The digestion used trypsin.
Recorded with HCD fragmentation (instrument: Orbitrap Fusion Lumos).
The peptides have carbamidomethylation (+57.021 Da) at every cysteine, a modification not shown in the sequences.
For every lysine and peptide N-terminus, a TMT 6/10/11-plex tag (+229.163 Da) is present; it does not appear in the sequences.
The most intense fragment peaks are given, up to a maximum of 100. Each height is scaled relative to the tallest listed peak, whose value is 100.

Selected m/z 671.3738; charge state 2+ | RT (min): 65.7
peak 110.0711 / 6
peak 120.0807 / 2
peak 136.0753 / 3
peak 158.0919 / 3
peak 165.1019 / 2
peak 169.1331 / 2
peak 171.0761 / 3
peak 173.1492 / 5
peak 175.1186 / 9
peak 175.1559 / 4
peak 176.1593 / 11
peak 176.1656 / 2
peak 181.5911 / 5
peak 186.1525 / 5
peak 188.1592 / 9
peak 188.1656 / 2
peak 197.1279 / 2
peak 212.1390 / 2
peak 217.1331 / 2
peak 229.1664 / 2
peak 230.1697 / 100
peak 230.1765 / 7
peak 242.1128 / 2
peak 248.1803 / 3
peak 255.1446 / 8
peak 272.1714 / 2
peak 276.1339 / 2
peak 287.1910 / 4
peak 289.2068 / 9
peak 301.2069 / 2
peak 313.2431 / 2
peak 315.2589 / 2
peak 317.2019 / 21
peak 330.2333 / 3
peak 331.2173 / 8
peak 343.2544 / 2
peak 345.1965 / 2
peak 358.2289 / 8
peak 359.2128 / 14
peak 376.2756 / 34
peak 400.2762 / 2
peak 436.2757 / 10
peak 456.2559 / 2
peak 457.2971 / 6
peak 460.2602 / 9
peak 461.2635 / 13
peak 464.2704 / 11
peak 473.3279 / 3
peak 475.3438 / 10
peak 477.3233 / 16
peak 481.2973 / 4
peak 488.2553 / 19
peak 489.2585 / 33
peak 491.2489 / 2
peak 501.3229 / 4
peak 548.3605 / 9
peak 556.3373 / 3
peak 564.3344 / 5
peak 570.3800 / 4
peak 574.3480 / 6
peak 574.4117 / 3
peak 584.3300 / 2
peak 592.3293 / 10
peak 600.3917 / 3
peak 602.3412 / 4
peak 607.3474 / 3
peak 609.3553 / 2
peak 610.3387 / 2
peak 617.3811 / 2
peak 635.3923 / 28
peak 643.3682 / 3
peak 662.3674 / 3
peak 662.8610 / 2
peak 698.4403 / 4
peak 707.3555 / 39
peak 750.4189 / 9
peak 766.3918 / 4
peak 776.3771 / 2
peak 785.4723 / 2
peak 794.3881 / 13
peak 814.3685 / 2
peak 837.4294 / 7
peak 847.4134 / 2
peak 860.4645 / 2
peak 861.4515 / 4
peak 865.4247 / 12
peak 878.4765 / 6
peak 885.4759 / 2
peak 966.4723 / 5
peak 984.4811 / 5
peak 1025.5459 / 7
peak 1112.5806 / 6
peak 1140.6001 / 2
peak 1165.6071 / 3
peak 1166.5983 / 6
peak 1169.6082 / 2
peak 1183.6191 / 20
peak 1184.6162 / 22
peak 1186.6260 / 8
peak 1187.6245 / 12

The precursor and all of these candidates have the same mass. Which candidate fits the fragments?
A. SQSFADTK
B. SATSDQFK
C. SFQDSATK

The peptide is SFQDSATK (C).

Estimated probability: 99%
Fragment matches:
- y1 +K, 376.2756
- y2 +T, 477.3233
- y3 +A, 548.3605
- y4 +S, 635.3923
- y5 +D, 750.4189
- y6 +Q, 878.4765
- y7 +F, 1025.5459
- b1 +S, 317.2019
- b2 +F, 464.2704
- b3 +Q, 592.3293
- b4 +D, 707.3555
- b5 +S, 794.3881
- b6 +A, 865.4247
- b7 +T, 966.4723
- y4-H2O, 617.3811
- y6-H2O, 860.4645
- y6-NH3, 861.4515
- b5-H2O, 776.3771
- b6-H2O, 847.4134
- a1, 289.2068
- a2, 436.2757
- a3, 564.3344
- a5, 766.3918
- a6, 837.4294
- p-H2O++, 662.3674
- p-NH3++, 662.8610
- immonium F, 120.0807
- whole tag, 230.1697